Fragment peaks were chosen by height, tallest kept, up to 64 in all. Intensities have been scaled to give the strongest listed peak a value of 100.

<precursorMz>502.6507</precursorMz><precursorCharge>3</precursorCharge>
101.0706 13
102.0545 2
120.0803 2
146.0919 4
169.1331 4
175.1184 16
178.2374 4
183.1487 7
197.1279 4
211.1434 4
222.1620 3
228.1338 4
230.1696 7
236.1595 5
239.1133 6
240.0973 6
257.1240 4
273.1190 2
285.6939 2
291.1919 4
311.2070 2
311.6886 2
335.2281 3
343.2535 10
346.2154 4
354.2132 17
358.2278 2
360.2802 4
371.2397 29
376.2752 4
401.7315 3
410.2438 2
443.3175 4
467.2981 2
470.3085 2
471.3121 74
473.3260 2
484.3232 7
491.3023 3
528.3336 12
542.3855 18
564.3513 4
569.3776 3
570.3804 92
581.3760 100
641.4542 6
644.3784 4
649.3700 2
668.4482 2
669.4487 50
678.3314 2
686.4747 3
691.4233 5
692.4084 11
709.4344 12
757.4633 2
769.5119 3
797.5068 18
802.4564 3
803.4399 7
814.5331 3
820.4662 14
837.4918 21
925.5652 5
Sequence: (+229.16)-LQVVQQPLPVR, very strong, 99%
Formula: C66[13C]4H121N18[15N]O17
Precursor mass error: +0.7 ppm
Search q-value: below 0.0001
Protein: Fatty acid synthase (FASN, A0ABI7YDG3)
Organism: Felis catus
Measured neutral mass: 1504.930 Da
Assigned peaks: 581.3760 [y5], 570.3804 [b3], 471.3121 [b2], 669.4487 [b4], 371.2397 [y3], 837.4918 [y7], 797.5068 [b5], 542.3855 [a3], 354.2132 [y3-NH3], 175.1184 [y1], 820.4662 [y7-NH3], 101.0706 [Imm-Q], 709.4344 [y6], 692.4084 [y6-NH3], 343.2535 [b1], 484.3232 [y4], 183.1487 [internal PL-CO], 230.1696 [intact tag], 641.4542 [a4], 925.5652 [b6], 257.1240 [internal QQ], 443.3175 [a2], 228.1338 [internal QV], 169.1331 [internal PV-CO], 564.3513 [y5-NH3], 211.1434 [internal PL], 197.1279 [internal PV], 291.1919 [y5(2+)], 769.5119 [a5], 467.2981 [y4-NH3]

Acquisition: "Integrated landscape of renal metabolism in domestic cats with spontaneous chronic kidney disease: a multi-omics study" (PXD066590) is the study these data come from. Sample from Felis catus. Recorded for this sample: material: kidney cortex. The digesting enzyme was trypsin. Recorded on Orbitrap Fusion Lumos.